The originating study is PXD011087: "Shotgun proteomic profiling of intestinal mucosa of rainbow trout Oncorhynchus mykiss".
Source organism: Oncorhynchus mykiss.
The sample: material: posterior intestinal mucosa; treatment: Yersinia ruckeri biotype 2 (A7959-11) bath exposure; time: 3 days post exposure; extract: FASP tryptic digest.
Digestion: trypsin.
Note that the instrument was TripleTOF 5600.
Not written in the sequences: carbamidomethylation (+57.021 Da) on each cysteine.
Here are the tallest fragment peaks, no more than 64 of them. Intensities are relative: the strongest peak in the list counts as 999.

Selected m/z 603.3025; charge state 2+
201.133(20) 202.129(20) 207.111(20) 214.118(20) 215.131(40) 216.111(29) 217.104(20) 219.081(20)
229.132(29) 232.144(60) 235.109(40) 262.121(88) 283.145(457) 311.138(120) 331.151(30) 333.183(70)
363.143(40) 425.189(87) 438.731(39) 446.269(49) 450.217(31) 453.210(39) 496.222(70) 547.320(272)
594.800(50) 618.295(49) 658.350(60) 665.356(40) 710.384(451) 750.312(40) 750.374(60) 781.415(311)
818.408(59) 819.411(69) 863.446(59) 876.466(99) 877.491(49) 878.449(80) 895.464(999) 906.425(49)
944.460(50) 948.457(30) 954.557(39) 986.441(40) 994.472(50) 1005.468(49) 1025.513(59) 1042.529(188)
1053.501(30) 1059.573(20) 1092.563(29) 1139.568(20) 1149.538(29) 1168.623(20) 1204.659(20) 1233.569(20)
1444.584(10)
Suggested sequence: YFNAYTITGR
Estimated probability: 0.99
PTMs: none; Calculated mass: 1204.5877 Da; Intensity explained: 69%; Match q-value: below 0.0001; Protein: ATP synthase membrane subunit k (LOC110493475, A0A8C7PTR5); Residues: 18-27; Measured neutral mass: 1204.590 Da
Interpreted peaks:
201.133(20)(unknown) 202.129(20)(unknown) 207.111(20)(int(AY-CO)) 214.118(20)(unknown) 215.131(40)(unknown) 216.111(29)(unknown) 217.104(20)(unknown) 219.081(20)(unknown)
229.132(29)(unknown) 232.144(60)(y2) 235.109(40)(int(AY)) 262.121(88)(int(FN)) 283.145(457)(a2) 311.138(120)(b2) 331.151(30)(unknown) 333.183(70)(y3)
363.143(40)(unknown) 425.189(87)(b3) 438.731(39)(unknown) 446.269(49)(y4) 450.217(31)(unknown) 453.210(39)(unknown) 496.222(70)(b4) 547.320(272)(y5)
594.800(50)(unknown) 618.295(49)(unknown) 658.350(60)(unknown) 665.356(40)(unknown) 710.384(451)(y6) 750.312(40)(unknown) 750.374(60)(unknown) 781.415(311)(y7)
818.408(59)(unknown) 819.411(69)(unknown) 863.446(59)(unknown) 876.466(99)(unknown) 877.491(49)(unknown) 878.449(80)(y8-NH3) 895.464(999)(y8) 906.425(49)(unknown)
944.460(50)(unknown) 948.457(30)(unknown) 954.557(39)(unknown) 986.441(40)(unknown) 994.472(50)(unknown) 1005.468(49)(unknown) 1025.513(59)(y9-NH3) 1042.529(188)(y9)
1053.501(30)(unknown) 1059.573(20)(unknown) 1092.563(29)(unknown) 1139.568(20)(unknown) 1149.538(29)(unknown) 1168.623(20)(unknown) 1204.659(20)(unknown) 1233.569(20)(unknown)
1444.584(10)(unknown)